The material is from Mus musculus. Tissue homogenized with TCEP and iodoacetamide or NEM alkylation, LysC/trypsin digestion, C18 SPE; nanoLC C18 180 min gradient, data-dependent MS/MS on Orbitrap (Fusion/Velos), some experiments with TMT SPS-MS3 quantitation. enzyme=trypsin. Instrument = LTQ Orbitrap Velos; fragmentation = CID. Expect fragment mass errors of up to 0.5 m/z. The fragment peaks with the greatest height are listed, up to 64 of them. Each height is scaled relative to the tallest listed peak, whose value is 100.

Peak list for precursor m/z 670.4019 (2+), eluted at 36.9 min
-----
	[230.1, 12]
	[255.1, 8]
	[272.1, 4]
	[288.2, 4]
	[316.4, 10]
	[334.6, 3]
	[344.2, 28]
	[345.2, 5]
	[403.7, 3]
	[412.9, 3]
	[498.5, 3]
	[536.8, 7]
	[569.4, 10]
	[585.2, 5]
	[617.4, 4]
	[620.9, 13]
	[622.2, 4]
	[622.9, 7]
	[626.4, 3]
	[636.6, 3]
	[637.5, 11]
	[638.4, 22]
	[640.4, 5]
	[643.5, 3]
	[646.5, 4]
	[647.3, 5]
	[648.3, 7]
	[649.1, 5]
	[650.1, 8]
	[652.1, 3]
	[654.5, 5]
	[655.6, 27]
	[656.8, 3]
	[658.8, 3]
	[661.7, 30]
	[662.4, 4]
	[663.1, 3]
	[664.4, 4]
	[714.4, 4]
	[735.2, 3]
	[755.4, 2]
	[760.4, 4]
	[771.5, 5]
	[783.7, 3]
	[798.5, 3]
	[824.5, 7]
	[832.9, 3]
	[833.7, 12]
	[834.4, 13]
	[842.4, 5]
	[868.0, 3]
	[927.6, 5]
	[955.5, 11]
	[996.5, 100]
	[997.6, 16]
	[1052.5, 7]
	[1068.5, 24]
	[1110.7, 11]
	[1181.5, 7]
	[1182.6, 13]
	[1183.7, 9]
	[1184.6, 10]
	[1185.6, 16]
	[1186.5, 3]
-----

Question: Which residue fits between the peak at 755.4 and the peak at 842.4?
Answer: A gap of 87.0 fits serine (S), residue mass 87.0.

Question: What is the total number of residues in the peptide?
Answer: 10 residues long.

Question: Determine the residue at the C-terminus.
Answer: Arginine (R)

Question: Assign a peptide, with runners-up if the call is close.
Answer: [TMT6plex]-NPQVSSLLPR - 0.99

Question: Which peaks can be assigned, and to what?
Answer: y_2+ +PR 272.1 | y_7+ 771.5 | y_9+ +PQ 996.5 | b_1+ +[TMT6plex]-N 344.2 | b_3+ +PQ 569.4 | b_5+ +VS 755.4 | b_6+ +S 842.4 | b_7+ +L 955.5 | b_8+ +L 1068.5 | y_2-NH3+ 255.1 | a_4+ 640.4 | precursor-H2O++ 661.7 | y_9+ M+1 997.6